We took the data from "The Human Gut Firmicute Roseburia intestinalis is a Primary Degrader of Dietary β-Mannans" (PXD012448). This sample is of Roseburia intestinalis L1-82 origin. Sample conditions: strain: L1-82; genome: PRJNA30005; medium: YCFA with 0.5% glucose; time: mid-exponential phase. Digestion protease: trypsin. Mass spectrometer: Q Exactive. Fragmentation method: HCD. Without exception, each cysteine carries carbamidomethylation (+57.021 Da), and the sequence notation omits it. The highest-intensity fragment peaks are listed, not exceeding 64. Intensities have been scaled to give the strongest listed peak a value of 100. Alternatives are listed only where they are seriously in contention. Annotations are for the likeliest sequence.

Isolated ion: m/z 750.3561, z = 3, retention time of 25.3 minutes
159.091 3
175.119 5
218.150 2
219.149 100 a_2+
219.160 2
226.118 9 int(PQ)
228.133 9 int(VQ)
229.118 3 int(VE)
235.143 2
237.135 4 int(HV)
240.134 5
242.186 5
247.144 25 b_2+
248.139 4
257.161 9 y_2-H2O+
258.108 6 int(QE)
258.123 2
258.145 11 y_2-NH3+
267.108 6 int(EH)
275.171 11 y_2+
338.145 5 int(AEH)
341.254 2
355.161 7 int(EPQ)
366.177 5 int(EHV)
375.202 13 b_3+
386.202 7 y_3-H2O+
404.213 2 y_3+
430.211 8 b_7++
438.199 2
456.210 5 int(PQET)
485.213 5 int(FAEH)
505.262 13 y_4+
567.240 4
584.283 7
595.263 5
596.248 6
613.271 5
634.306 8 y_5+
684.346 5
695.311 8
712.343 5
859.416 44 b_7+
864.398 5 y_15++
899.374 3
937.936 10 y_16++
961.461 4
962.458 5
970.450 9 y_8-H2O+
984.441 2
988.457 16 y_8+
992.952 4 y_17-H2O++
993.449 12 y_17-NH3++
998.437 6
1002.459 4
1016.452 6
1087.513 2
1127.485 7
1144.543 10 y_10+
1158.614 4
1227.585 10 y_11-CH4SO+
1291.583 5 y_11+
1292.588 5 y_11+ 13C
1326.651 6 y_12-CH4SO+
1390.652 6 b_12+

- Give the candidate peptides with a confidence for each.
  FVQFAEHVM[Oxidation]GVEPQETEQK
Confidence: 99%
Other possibilities: nothing close